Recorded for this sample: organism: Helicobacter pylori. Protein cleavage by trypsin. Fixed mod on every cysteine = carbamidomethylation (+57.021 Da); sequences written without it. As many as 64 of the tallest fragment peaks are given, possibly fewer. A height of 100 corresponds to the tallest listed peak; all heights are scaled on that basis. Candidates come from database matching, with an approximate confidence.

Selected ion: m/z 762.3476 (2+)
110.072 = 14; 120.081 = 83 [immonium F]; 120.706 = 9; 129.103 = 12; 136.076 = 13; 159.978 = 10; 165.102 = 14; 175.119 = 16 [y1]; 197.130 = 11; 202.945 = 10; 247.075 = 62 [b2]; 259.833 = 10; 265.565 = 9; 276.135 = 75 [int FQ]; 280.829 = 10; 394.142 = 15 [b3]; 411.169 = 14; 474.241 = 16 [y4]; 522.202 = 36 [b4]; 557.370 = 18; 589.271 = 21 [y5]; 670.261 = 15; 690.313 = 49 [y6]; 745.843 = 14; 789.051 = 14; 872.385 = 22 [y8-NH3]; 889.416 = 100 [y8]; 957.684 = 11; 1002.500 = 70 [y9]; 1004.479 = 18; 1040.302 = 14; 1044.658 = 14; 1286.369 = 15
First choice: MDFQLQATDNNAR (confident)
Calculated mass: 1522.6834 Da | Precursor error: -1.8 ppm | Share of listed intensity explained: 68% | Backbone bonds with an ion: 8 of 12 | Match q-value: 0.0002 | Source protein: Queuine tRNA-ribosyltransferase (tgt, O08314)